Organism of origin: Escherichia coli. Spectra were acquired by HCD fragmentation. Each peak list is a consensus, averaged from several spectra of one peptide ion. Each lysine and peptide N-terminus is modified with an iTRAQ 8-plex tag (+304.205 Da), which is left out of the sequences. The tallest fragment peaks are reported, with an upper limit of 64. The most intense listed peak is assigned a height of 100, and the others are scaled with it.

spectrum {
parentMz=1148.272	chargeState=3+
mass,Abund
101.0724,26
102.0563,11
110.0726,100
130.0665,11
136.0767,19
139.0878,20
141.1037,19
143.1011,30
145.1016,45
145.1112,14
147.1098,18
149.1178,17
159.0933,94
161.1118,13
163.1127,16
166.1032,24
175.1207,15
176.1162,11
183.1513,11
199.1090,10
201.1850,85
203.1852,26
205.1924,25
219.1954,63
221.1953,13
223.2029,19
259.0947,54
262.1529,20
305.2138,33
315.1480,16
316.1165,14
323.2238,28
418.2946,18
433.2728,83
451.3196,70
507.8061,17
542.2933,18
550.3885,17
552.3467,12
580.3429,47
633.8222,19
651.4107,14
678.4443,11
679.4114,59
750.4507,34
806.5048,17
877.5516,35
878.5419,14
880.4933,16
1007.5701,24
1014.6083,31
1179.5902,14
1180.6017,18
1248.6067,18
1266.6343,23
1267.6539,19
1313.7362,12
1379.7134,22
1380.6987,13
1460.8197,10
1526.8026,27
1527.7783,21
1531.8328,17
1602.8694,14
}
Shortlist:
  QFVAEQGDSLFWQAAFDALHAQQVK | 99%
Modified residues: only the fixed ones
Chemical formula: C144[13C]14H236N40[15N]2O44
Calculated mass: 3441.7931 Da
Share of listed intensity explained: 56%
From protein: 4-alpha-glucanotransferase (malQ, P15977)
Location: 283-307
Order not fixed by the main ion series: E5-D8, W12-Q13, D17-L19
Labelled peaks: 101.0724 is Imm-Q, 102.0563 is Imm-E, 110.0726 is Imm-H, 159.0933 is Imm-W, 305.2138 is cleaved tag, 315.1480 is int WQ, 433.2728 is b1, 451.3196 is y1, 507.8061 is y6^2+, 550.3885 is y2, 552.3467 is a2, 580.3429 is b2, 651.4107 is a3, 678.4443 is y3, 679.4114 is b3, 750.4507 is b4, 806.5048 is y4, 877.5516 is y5, 878.5419 is y5 M+1, 1014.6083 is y6, 1179.5902 is b8, 1180.6017 is b8 M+1, 1248.6067 is b9-H2O, 1266.6343 is b9, 1267.6539 is b9 M+1, 1313.7362 is y9, 1379.7134 is b10, 1380.6987 is b10 M+1, 1460.8197 is y10, 1526.8026 is b11, 1531.8328 is y11, 1602.8694 is y12